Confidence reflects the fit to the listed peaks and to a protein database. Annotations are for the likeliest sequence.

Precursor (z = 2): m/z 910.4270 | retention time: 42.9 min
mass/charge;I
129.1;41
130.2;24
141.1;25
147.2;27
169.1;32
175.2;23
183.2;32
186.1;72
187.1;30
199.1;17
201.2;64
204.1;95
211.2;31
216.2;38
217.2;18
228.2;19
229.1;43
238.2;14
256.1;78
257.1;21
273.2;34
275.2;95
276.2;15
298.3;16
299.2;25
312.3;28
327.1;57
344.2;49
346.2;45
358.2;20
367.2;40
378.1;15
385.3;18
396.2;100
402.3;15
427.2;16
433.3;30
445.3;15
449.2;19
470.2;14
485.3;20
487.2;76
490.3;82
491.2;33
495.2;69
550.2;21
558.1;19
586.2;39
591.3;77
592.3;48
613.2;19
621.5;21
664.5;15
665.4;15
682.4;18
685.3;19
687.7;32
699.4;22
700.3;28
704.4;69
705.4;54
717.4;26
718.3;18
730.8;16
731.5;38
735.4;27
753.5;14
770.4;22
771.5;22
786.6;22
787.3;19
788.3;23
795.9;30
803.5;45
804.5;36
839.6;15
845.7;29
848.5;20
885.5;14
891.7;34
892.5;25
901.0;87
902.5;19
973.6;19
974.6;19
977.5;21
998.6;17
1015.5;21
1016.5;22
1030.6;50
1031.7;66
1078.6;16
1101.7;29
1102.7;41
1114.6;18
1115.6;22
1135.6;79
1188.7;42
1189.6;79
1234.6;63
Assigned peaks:
175.2 y1
312.3 y2
449.2 y3
550.2 y4
621.5 y5
735.4 y6
848.5 y7
977.5 y8
1078.6 y9
1135.6 y10
1234.6 y11
199.1 b2
327.1 b3
487.2 b4
586.2 b5
685.3 b6
717.4 y6-H2O
470.2 b4-NH3
299.2 a3
Candidate sequences:
  [Delta:H(2)C(2)]-DGQC[Carbamidomethyl]VVGTELNATHHR (0.90)
Modified residues: an acetaldehyde adduct on the N-terminus and carbamidomethylation on C4 | Mass error: -2.0 ppm | Matched intensity: 18% | Bond coverage: 14 of 15 | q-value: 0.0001 | Neutral mass: 1818.839 Da

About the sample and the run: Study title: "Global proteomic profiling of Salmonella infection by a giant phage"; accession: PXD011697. Conditions of this sample: organism: Salmonella enterica serovar Typhimurium; material: cells; medium: M9CA medium with glucose. Proteins were subjected to digestion with trypsin. For these measurements the instrument was Orbitrap Fusion Lumos. Fragment tolerance: 0.5 m/z.